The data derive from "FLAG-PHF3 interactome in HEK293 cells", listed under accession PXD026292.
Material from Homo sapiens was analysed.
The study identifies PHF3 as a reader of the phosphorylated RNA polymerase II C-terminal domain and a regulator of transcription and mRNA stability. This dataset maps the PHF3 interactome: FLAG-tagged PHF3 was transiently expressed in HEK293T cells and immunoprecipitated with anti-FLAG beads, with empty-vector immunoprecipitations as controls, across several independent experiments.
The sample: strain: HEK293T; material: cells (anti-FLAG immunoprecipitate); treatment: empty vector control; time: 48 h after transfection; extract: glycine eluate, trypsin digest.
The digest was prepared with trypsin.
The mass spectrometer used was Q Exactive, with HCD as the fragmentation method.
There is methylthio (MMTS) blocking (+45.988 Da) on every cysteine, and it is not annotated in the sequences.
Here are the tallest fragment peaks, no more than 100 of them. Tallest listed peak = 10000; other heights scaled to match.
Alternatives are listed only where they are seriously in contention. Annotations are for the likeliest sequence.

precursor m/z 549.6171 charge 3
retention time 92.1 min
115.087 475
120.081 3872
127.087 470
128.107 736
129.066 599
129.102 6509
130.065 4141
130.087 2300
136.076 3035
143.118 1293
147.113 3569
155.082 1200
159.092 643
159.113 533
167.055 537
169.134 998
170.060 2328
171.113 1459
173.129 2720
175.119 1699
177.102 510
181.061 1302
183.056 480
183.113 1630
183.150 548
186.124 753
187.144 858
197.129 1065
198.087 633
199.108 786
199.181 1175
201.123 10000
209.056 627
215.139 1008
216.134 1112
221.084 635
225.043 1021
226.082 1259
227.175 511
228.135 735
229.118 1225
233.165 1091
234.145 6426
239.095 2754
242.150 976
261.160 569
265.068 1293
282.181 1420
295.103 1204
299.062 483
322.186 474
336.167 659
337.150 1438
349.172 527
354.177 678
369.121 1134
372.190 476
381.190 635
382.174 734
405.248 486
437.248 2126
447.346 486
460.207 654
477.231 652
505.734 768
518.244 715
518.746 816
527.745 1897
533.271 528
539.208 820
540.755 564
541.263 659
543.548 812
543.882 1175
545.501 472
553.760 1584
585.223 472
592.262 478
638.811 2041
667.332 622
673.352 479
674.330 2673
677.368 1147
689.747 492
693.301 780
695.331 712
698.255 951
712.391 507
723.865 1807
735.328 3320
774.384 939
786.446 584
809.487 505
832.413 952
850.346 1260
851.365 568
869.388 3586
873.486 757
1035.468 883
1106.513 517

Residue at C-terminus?
Arginine (R)

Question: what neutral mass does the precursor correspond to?
1645.829 Da, i.e. (m/z − 1.00728) × 3.

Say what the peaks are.
173.129 -> a2, 175.119 -> y1, 183.113 -> b2-H2O, 201.123 -> b2, 228.135 -> internal VAG, 242.150 -> internal AGL, 282.181 -> b3-H2O, 372.190 -> internal AGKD, 518.244 -> y9²⁺, 518.746 -> y9²⁺ iso1, 539.208 -> y4, 553.760 -> y10²⁺, 638.811 -> y12²⁺, 674.330 -> y13²⁺, 723.865 -> y14²⁺, 735.328 -> y6, 774.384 -> y15²⁺, 850.346 -> y7, 1035.468 -> y9, 1106.513 -> y10

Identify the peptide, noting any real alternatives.
VTVAGLAGKDPVQCSR (prob. 0.99)

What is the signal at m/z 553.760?
m/z 553.760 is labelled y10²⁺, which refers to the last 10 residues (AGKDPVQCSR), charge 2+.

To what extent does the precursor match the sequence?
From the calculated m/z, 549.6166, an error of +0.9 ppm follows.